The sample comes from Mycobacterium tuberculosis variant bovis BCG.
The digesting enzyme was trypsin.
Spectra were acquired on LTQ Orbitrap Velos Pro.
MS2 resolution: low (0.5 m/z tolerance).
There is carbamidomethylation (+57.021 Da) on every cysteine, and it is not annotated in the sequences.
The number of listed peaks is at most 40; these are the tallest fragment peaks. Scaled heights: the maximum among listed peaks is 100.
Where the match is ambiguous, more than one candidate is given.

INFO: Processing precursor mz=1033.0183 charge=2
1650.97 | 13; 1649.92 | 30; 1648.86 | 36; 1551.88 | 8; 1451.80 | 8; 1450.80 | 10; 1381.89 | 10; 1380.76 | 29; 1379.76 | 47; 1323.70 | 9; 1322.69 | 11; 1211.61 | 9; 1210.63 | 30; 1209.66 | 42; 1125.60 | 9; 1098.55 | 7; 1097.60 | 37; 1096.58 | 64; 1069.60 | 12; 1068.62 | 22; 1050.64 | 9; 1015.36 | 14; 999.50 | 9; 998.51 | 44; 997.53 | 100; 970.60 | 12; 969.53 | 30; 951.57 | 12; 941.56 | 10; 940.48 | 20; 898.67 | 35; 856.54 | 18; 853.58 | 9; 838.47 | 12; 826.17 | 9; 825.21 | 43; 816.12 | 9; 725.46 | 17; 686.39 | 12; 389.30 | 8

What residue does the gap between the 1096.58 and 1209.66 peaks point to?
Measured gap 113.08 versus residue mass 113.08: a match to leucine or isoleucine (L/I).

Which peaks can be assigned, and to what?
389.30 is a4; 686.39 is b7; 725.46 is y7 or b8-H2O; 816.12 is y17-H2O^2; 825.21 is y17^2; 838.47 is b9-H2O; 853.58 is y8; 856.54 is b9; 898.67 is y18^2; 940.48 is y9; 941.56 is y9 M+1; 951.57 is b10-H2O; 969.53 is b10; 970.60 is b10 M+1; 997.53 is y10; 998.51 is y10 M+1; 1050.64 is b11-H2O; 1068.62 is b11; 1069.60 is b11 M+1; 1096.58 is y11; 1097.60 is y11 M+1; 1125.60 is b12; 1209.66 is y12; 1210.63 is y12 M+1; 1322.69 is y13; 1379.76 is y14; 1450.80 is y15; 1451.80 is y15 M+1; 1551.88 is y16; 1648.86 is y17; 1649.92 is y17 M+1

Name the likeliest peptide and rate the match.
- GPDFPTAGLIVGSQGTADAYK [99%]